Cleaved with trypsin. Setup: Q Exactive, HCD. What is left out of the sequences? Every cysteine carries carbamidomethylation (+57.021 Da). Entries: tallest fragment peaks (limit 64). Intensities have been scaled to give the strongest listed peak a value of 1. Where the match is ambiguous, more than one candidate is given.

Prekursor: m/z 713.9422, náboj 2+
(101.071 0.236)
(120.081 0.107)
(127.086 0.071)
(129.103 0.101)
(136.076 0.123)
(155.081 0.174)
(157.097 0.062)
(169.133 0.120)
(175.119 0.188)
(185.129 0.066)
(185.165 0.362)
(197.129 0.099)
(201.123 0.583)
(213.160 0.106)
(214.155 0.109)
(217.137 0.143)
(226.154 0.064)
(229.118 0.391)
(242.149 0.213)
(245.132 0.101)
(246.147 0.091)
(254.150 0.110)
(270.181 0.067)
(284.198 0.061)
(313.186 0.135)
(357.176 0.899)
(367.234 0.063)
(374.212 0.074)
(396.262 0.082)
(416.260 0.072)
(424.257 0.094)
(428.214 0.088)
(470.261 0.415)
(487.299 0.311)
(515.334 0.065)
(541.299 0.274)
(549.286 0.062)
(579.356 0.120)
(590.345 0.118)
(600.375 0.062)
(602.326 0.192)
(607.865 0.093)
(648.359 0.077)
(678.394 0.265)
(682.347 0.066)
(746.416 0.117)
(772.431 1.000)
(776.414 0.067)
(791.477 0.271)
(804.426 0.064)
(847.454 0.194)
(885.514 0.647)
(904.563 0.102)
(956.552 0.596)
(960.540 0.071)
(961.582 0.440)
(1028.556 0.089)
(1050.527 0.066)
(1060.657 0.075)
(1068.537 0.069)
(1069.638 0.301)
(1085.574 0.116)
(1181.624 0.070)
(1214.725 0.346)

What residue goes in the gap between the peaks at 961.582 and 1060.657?
Gap of 99.075 observed, consistent with residue mass 99.068 for valine (V).

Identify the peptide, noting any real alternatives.
* VIGPVGLLYVLQR: high

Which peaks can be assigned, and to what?
175.119 -> y1; 416.260 -> y3; 515.334 -> y4; 678.394 -> y5; 791.477 -> y6; 904.563 -> y7; 961.582 -> y8; 1060.657 -> y9; 579.356 -> y10 2+; 1214.725 -> y11; 607.865 -> y11 2+; 213.160 -> b2; 270.181 -> b3; 367.234 -> b4; 185.165 -> a2; 254.150 -> int GPV; 284.198 -> int GLL; 101.071 -> imm Q; 136.076 -> imm Y
Probable co-eluting peptide: DIQLALGLDLQAR (2+), giving 229.118 -> b2; 357.176 -> b3; 374.212 -> y3; 470.261 -> b4; 487.299 -> y4; 541.299 -> b5; 602.326 -> y5; 772.431 -> y7; 885.514 -> y8; 956.552 -> y9; 1069.638 -> y10